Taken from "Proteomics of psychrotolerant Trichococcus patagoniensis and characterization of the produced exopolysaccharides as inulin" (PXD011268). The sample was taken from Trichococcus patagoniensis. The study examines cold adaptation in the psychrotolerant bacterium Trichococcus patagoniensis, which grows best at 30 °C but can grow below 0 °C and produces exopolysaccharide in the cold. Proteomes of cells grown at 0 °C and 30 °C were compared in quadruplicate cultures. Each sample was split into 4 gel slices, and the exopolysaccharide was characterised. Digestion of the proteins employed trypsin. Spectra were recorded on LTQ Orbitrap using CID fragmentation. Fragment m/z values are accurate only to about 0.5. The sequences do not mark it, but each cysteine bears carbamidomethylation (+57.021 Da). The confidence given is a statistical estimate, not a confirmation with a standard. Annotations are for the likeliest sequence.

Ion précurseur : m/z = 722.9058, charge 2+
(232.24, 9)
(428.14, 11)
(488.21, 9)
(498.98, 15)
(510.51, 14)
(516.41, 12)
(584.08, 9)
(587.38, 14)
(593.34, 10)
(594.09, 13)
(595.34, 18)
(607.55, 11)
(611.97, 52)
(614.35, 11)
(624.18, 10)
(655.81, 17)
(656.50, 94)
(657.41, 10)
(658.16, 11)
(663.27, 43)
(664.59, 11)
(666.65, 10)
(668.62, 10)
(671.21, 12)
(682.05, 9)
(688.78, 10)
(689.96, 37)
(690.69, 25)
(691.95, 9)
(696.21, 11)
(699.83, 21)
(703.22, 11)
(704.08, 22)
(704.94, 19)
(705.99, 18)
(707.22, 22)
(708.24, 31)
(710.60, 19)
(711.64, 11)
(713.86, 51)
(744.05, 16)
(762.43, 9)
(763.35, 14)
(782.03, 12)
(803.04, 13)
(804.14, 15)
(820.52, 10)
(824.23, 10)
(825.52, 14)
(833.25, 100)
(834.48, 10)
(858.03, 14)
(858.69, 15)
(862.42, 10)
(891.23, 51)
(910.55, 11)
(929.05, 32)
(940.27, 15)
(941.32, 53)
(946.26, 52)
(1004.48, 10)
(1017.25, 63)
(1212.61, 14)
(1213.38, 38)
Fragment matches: 428.14 (b4) | 498.98 (b5) | 584.08 (a6) | 594.09 (b6-H2O) | 611.97 (b6) | 663.27 (y6) | 707.22 (b7-H2O) | 713.86 (prec-H2O 2+) | 782.03 (b8) | 833.25 (y8) | 929.05 (b9) | 946.26 (y9) | 1017.25 (y10) | 1213.38 (b12)
Suggested sequence: LTNVALIGM(ox)GNLGR
P(correct): 0.99
PTMs: oxidation on M9
Chemical formula: C61H109N19O19S
Error: +7.1 ppm
Explained intensity: 38%
Backbone bonds with an ion: 6 of 13
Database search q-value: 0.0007
Source protein: Redox-sensing transcriptional repressor Rex (rex, A0A2T5IQ21)
Residues: 83-96
Order not shown by the fragments: L1-V4, I7-G8, G10-L12, G13-R14